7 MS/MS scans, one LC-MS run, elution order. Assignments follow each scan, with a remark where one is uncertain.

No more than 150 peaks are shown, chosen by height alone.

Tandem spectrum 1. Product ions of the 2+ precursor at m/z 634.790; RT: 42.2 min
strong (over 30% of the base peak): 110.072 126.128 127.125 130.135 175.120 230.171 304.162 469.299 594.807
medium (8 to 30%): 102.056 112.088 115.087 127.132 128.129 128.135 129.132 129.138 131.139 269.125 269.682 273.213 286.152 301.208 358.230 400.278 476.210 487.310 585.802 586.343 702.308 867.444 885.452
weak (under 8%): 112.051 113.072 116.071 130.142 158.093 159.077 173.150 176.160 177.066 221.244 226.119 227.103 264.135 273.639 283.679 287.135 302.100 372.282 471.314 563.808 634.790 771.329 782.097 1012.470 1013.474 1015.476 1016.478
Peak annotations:
175.12	y1 +R
304.16	y2 +E
476.21	y4 +GD
702.31	y6 +PE
301.21	b1 +(+229.16)-A
400.28	b2 +V
158.09	y1-17
286.15	y2-18
287.14	y2-17
771.33	y7-98
469.30	b3-98
867.44	b7-98
273.21	a1
372.28	a2
585.80	parent-98^2
634.79	parent^2
227.10	int(PE)
302.10	int(EGD)
102.06	E immonium
112.09	R-17 immonium
230.17	cleaved tag
126.13	reporter ion
127.13	reporter ion
127.13	reporter ion
128.13	reporter ion
128.14	reporter ion
129.13	reporter ion
129.14	reporter ion
130.14	reporter ion
130.14	reporter ion
131.14	reporter ion
Candidate sequences:
- (+229.16)-AVS(+79.97)PEGDER: almost certain
Bonds covered: 6 of 8

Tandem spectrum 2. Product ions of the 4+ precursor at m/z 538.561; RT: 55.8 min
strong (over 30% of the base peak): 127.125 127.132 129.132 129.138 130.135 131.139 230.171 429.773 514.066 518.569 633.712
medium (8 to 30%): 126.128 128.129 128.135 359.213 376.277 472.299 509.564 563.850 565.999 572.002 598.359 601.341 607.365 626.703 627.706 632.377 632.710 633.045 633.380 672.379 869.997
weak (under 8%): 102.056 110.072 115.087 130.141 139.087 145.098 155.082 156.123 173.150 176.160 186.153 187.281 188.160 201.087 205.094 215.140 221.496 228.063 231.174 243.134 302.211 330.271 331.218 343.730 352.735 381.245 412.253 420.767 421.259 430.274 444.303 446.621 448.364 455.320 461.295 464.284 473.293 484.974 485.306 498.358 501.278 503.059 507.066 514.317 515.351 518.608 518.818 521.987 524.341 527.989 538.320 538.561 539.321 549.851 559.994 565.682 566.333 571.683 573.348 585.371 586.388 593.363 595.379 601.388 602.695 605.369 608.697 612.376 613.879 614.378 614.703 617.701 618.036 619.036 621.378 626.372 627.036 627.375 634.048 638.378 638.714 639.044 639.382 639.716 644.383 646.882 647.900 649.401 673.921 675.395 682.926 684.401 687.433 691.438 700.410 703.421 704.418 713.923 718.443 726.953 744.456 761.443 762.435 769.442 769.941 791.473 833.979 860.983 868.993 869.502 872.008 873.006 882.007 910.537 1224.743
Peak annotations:
376.28	y1 +K(+229.16)
302.21	y3^2 +AR
352.74	y4^2 +T
381.25	y5^2 +G
429.77	y6^2 +P
359.21	b1 +(+229.16)-E
472.30	b2 +I
601.34	b3 +E
672.38	b4 +A
563.85	b6^2 +PK(+229.16)
515.35	y2-17
586.39	y3-17
687.43	y4-17
343.73	y4-18^2
744.46	y5-17
420.77	y6-18^2
421.26	y6-17^2
464.28	y7-98^2
691.44	y9-98^2
726.95	y10-98^2
791.47	y11-98^2
598.36	b7-98^2
646.88	b8-98^2
675.40	b9-98^2
761.44	b11-98^2
331.22	a1
444.30	a2
573.35	a3
644.38	a4
514.07	parent-98^4
538.56	parent^4
155.08	int(PG)
201.09	int(EA)
215.14	int(IE-28)
243.13	int(IE)
455.32	int(PK(+229.16))
102.06	E immonium
230.17	cleaved tag
126.13	reporter ion
127.13	reporter ion
127.13	reporter ion
128.13	reporter ion
128.14	reporter ion
129.13	reporter ion
129.14	reporter ion
130.14	reporter ion
130.14	reporter ion
131.14	reporter ion
231.17	cleaved tag M+1
430.27	y6^2 M+1
514.32	parent-98^4 M+1
Candidate sequences:
- (+229.16)-EIEAPK(+229.16)S(+79.97)PGTARK(+229.16): almost certain
Bonds covered: 10 of 12

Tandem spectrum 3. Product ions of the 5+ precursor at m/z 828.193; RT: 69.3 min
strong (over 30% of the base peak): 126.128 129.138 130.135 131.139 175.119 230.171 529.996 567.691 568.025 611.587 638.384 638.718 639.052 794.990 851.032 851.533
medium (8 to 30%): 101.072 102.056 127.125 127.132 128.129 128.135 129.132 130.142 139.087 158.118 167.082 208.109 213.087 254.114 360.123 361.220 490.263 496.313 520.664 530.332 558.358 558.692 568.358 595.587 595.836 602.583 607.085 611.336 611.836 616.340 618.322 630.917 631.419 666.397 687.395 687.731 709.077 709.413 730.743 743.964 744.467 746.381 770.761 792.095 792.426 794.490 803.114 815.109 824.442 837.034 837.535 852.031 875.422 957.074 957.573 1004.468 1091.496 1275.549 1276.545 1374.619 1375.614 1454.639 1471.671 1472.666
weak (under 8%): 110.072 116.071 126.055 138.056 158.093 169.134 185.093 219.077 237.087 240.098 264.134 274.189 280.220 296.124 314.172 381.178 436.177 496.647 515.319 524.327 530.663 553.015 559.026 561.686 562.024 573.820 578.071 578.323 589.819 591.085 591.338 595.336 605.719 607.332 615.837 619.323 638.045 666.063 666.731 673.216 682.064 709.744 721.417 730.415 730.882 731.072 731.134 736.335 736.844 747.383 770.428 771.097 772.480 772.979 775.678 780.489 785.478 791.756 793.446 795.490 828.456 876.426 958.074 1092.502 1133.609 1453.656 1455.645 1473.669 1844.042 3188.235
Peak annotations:
175.12	y1 +R
274.19	y2 +V
361.22	y3 +S
490.26	y4 +E
618.32	y5 +Q
746.38	y6 +Q
875.42	y7 +E
1004.47	y8 +E
1091.50	y9 +S
630.92	b5^2
743.96	b7^2 +PE
496.31	b7^3
794.49	b8^2 +T
530.00	b8^3
851.03	b9^2 +I
567.69	b9^3
957.07	b11^2 +PD
638.38	b11^3
687.40	b12^3 +M(+15.99)
730.42	b13^3 +E
158.09	y1-17
1275.55	y11-98
1374.62	y12-98
1471.67	y13-98
736.34	y13-98^2
785.48	b8-18^2
360.12	int(PDM(+15.99))
101.07	Q immonium
102.06	E immonium
230.17	cleaved tag
126.13	reporter ion
127.13	reporter ion
127.13	reporter ion
128.13	reporter ion
128.14	reporter ion
129.13	reporter ion
129.14	reporter ion
130.14	reporter ion
130.14	reporter ion
131.14	reporter ion
496.65	b7^3 M+1
530.33	b8^3 M+1
530.66	b8^3 M+2
568.03	b9^3 M+1
568.36	b9^3 M+2
619.32	y5 M+1
631.42	b5^2 M+1
638.72	b11^3 M+1
639.05	b11^3 M+2
687.73	b12^3 M+1
744.47	b7^2 M+1
747.38	y6 M+1
794.99	b8^2 M+1
795.49	b8^2 M+2
851.53	b9^2 M+1
852.03	b9^2 M+2
876.43	y7 M+1
957.57	b11^2 M+1
958.07	b11^2 M+2
1092.50	y9 M+1
1276.55	y11-98 M+1
1375.61	y12-98 M+1
1472.67	y13-98 M+1
1473.67	y13-98 M+2
Candidate sequences:
- (+229.16)-K(+229.16)NTTK(+229.16)PETIPDM(+15.99)EDS(+79.97)PPVS(+79.97)DSEEQQESVR: highly likely
Bonds covered: 16 of 28

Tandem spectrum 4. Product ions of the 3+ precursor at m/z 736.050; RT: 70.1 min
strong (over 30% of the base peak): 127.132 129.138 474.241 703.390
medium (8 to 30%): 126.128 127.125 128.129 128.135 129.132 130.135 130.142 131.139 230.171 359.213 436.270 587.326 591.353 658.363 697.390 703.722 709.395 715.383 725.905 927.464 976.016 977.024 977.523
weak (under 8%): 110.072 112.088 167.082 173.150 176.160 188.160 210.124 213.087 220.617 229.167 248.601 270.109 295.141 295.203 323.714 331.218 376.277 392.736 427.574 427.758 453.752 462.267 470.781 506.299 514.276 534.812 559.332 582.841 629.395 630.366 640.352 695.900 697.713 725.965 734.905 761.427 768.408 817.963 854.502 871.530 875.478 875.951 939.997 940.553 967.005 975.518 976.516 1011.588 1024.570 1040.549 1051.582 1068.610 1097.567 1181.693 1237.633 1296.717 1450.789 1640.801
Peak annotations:
376.28	y1 +K(+229.16)
295.20	y3^2 +GR
323.71	y4^2 +G
871.53	y6 +PQ
436.27	y6^2
359.21	b1 +(+229.16)-E
474.24	b2 +D
587.33	b3 +L
658.36	b4 +A
715.38	b5 +G
927.46	b7 +PD
1040.55	b8 +I
1097.57	b9 +G
629.40	y4-17
854.50	y6-17
427.76	y6-17^2
940.55	y7-98
470.78	y7-98^2
1011.59	y8-98
506.30	y8-98^2
1068.61	y9-98
534.81	y9-98^2
1181.69	y10-98
591.35	y10-98^2
1296.72	y11-98
697.39	y12-98^2
1450.79	y13-98
725.91	y13-98^2
761.43	y14-98^2
817.96	y15-98^2
875.48	y16-98^2
1237.63	b11-98
331.22	a1
559.33	a3
630.37	a4
703.39	parent-98^3
213.09	int(PD)
270.11	int(GPD)
112.09	R-17 immonium
230.17	cleaved tag
126.13	reporter ion
127.13	reporter ion
127.13	reporter ion
128.13	reporter ion
128.14	reporter ion
129.13	reporter ion
129.14	reporter ion
130.14	reporter ion
130.14	reporter ion
131.14	reporter ion
703.72	parent-98^3 M+1
Candidate sequences:
- (+229.16)-EDLAGPDIGAS(+79.97)PQGGRK(+229.16): almost certain
Bonds covered: 12 of 16

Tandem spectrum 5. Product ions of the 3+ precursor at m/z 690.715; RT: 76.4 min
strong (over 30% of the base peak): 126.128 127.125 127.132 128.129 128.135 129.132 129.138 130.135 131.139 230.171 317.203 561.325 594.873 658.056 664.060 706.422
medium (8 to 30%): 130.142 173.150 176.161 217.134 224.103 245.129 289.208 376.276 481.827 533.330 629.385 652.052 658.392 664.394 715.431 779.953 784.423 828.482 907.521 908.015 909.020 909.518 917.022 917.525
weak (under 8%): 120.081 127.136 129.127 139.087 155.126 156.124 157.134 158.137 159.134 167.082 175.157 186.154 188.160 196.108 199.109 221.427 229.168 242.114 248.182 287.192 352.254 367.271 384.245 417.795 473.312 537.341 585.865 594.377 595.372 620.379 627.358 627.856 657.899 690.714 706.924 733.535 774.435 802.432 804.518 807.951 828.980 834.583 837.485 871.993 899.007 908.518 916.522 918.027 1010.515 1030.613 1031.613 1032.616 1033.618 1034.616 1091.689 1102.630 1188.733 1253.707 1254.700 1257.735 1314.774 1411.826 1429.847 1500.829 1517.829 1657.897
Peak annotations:
376.28	y1 +K(+229.16)
733.54	y2 +K(+229.16)
367.27	y2^2
834.58	y3 +T
417.80	y3^2
481.83	y4^2 +Q
1091.69	y5 +E
1188.73	y6 +P
594.87	y6^2
317.20	b1 +(+229.16)-S
561.33	b3 +PF
473.31	y4-17^2
537.34	y5-18^2
585.87	y6-18^2
629.39	y7-98^2
1314.77	y8-98
657.90	y8-98^2
1411.83	y9-98
706.42	y9-98^2
779.95	y10-98^2
828.48	y11-98^2
784.42	b6-98
1010.52	b8-98
289.21	a1
533.33	a3
658.06	parent-98^3
690.71	parent^3
217.13	int(PF-28)
245.13	int(PF)
120.08	F immonium
230.17	cleaved tag
126.13	reporter ion
127.13	reporter ion
127.13	reporter ion
127.14	reporter ion
128.13	reporter ion
128.14	reporter ion
129.13	reporter ion
129.13	reporter ion
129.14	reporter ion
130.14	reporter ion
130.14	reporter ion
131.14	reporter ion
595.37	y6^2 M+1
658.39	parent-98^3 M+1
706.92	y9-98^2 M+1
828.98	y11-98^2 M+1
Candidate sequences:
- (+229.16)-SPFPGS(+79.97)PEQTK(+229.16)K(+229.16): almost certain
Bonds covered: 8 of 11

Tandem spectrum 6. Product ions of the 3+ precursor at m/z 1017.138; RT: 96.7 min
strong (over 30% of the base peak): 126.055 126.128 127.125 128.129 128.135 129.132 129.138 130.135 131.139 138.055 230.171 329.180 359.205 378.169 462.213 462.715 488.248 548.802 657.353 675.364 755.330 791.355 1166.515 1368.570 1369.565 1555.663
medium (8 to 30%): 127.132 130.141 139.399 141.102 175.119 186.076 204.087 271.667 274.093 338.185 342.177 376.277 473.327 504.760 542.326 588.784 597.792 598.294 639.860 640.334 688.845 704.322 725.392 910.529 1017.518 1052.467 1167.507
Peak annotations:
175.12	y1 +R
359.21	y3 +PS
488.25	y4 +E
704.32	y6 +SE
791.36	y7 +S
1052.47	y9 +NF
1166.52	y10 +N
1368.57	y12 +SD
755.33	b4
378.17	b4^2
462.21	b6^2 +PA
597.79	b9^2 +LTG
342.18	y3-17
542.33	b3-98
271.67	b3-98^2
657.35	b4-98
329.18	b4-98^2
548.80	b9-98^2
588.78	b9-18^2
688.85	b11-18^2
230.17	cleaved tag
126.13	reporter ion
127.13	reporter ion
127.13	reporter ion
128.13	reporter ion
128.14	reporter ion
129.13	reporter ion
129.14	reporter ion
130.14	reporter ion
130.14	reporter ion
131.14	reporter ion
462.72	b6^2 M+1
598.29	b9^2 M+1
1369.57	y12 M+1
Candidate sequences:
- (+229.16)-RS(+79.97)SDPALTGLSTSVSDNNFSSEEPSR: about even
- (+229.16)-RSS(+79.97)DPALTGLSTSVSDNNFSSEEPSR: less likely
The site of the modification is ambiguous.

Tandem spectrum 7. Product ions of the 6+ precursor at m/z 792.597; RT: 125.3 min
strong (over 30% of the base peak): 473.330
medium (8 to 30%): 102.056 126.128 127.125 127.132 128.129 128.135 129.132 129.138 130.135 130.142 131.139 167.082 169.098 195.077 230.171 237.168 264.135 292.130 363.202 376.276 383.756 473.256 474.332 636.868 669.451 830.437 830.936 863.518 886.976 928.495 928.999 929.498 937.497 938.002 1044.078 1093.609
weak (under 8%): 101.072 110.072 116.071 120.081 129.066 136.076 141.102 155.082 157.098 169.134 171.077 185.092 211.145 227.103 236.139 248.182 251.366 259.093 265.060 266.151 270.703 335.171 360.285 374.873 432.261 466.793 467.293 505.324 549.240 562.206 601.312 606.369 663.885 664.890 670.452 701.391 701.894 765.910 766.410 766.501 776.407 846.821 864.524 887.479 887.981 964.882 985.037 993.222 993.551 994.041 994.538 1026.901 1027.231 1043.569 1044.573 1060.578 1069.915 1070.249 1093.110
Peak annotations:
376.28	y1 +K(+229.16)
473.33	y2 +P
237.17	y2^2
669.45	y4 +PV
766.50	y5 +P
383.76	y5^2
473.26	b2 +(+229.16)-QD
601.31	b3 +Q
636.87	b7^2
701.39	b8^2 +E
765.91	b9^2 +E
830.44	b10^2 +E
886.98	b11^2 +L
937.50	b12^2 +T
994.04	b13^2 +L
1043.57	b14^2 +V
1093.11	b15^2 +V
466.79	y7-98^2
928.50	b12-18^2
985.04	b13-18^2
141.10	int(AP-28)
157.10	int(GV)
169.10	int(AP)
227.10	int(PE)
259.09	int(EE)
265.06	int(PS(+79.97))
266.15	int(PAP)
101.07	Q immonium
102.06	E immonium
230.17	cleaved tag
126.13	reporter ion
127.13	reporter ion
127.13	reporter ion
128.13	reporter ion
128.14	reporter ion
129.13	reporter ion
129.14	reporter ion
130.14	reporter ion
130.14	reporter ion
131.14	reporter ion
467.29	y7-98^2 M+1
474.33	y2 M+1
670.45	y4 M+1
701.89	b8^2 M+1
766.41	b9^2 M+1
830.94	b10^2 M+1
887.48	b11^2 M+1
887.98	b11^2 M+2
929.00	b12-18^2 M+1
929.50	b12-18^2 M+2
938.00	b12^2 M+1
994.54	b13^2 M+1
1044.08	b14^2 M+1
1044.57	b14^2 M+2
Candidate sequences:
- (+229.16)-QDQSVQK(+229.16)EEELTLVVVPRPEGVGTESSTAPAPS(+79.97)PPVPK(+229.16): more likely than not

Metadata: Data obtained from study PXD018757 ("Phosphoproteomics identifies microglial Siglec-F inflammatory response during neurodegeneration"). Organism(s): Mus musculus. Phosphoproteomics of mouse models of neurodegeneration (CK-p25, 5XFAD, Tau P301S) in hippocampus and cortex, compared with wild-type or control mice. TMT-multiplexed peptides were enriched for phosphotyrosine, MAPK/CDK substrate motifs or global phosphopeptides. Urea lysis, trypsin digestion, TMT 6/10-plex labelling, pTyr IP plus IMAC, pSer/pThr motif IP, high-pH fractionation, Fe-NTA; nanoLC-MS/MS on Q Exactive Plus/HF-X Orbitrap, HCD. Conditions of this sample: method: TMT labelled, phosphopeptide enrichment, LC-MS/MS. The digest was prepared with trypsin. How were the ions fragmented? By HCD.